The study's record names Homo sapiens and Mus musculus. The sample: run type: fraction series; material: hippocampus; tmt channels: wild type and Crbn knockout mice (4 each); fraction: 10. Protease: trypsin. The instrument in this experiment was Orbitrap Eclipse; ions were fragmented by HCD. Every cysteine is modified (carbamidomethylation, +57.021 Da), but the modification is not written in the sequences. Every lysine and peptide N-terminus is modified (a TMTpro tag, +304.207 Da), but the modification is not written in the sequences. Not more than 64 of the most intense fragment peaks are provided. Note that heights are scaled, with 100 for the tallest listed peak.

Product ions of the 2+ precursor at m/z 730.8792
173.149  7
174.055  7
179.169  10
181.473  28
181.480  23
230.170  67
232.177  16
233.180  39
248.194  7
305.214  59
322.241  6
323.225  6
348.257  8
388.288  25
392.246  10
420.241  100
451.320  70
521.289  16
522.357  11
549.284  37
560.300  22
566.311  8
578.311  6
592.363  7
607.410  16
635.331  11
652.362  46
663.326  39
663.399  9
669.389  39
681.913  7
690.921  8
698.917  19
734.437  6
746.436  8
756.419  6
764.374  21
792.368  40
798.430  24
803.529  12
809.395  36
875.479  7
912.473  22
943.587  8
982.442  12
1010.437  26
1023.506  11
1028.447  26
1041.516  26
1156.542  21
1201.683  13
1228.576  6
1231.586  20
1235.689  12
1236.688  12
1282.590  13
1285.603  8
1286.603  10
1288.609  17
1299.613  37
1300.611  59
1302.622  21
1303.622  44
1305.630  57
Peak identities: 305.214 is intact tag; 392.246 is a_1; 420.241 is b_1; 451.320 is y_1; 521.289 is a_2; 549.284 is b_2; 652.362 is y_2-NH3; 669.389 is y_2; 764.374 is a_5; 792.368 is b_5; 912.473 is y_5; 982.442 is a_6; 1010.437 is b_6; 1023.506 is y_6-H2O; 1041.516 is y_6
Sequence: DEEGGW[+31.9898]K
Estimated confidence: highly likely
Chemical formula: C51[13C]14H99N11[15N]4O22 | Calculated monoisotopic mass: 1459.7440 Da | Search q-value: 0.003